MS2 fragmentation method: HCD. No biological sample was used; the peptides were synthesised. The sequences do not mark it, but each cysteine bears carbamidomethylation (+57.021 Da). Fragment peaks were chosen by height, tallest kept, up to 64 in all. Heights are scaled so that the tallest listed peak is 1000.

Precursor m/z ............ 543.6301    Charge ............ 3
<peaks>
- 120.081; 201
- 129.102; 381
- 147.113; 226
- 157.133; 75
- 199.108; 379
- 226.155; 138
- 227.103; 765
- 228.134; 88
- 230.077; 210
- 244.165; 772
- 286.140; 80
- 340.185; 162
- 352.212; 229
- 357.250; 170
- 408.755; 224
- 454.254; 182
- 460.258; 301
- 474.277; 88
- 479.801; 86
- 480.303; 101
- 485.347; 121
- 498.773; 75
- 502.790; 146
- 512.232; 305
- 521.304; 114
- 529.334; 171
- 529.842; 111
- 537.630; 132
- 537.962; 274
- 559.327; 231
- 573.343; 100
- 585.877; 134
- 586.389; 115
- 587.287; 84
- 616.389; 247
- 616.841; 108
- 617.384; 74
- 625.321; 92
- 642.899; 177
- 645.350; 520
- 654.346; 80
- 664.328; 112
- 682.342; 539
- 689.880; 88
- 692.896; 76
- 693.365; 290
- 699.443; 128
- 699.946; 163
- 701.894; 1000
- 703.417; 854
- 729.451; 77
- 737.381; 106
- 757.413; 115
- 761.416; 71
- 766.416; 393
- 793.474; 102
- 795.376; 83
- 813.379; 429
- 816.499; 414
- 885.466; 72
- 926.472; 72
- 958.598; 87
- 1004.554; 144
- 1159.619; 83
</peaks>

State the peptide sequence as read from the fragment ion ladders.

Precursor (3+) at m/z 543.6301: neutral mass 1627.868 Da.

The y-ion series, read from the C-terminus, with a start of 19.018 (water plus a proton):
y1 147.113: +128.095 = K
y2 244.165: +97.052 = P
y3 357.250: +113.085 = L/I
y4 485.347: +128.097 = K
y5 616.389: +131.042 = M
y6 703.417: +87.028 = S
y7 816.499: +113.082 = L/I
y9 1004.554: +188.055 = a mass that would fit G + M
Difference between MH+ and the last y ion: 624.32 = a stretch that the mass alone does not identify

The b series goes from the N-terminus, and its starting value is a proton (1.007):
b2 227.103: +226.096 = a mass that would fit E + P
b3 340.185: +113.082 = L/I
b5 512.232: +172.047 = a mass that would fit D + G
b6 625.321: +113.089 = L/I
b7 682.342: +57.021 = G
b8 813.379: +131.037 = M
b9 926.472: +113.093 = L/I

Putting the steps together: [gap 226.096]L[gap 172.047]LGMLSMKLPK. This is not a full sequence. L = Leu or Ile.

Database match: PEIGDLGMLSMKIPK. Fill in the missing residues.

- PE: calculated 226.095, observed 226.096
- GD: calculated 172.048, observed 172.047
The peptide's calculated mass is 1627.868 Da.

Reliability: 99%
Fragment assignments:
mz,ion
129.102,y1-H2O
147.113,y1
199.108,a2
226.155,y2-H2O
227.103,b2
244.165,y2
286.140,internal-IGD
340.185,b3
352.212,y6++
357.250,y3
408.755,y7++
460.258,internal-LSMK
474.277,y8++
485.347,y4
502.790,y9++
512.232,b5
537.630,p-H2O+++
537.962,p-NH3+++
559.327,y10++
616.389,y5
616.841,y11++
625.321,b6
645.350,y12++
654.346,a7
664.328,b7-H2O
682.342,b7
692.896,y13-H2O++
693.365,b13++
701.894,y13++
703.417,y6
757.413,y14-H2O++
766.416,y14++
795.376,b8-H2O
813.379,b8
816.499,y7
926.472,b9
1004.554,y9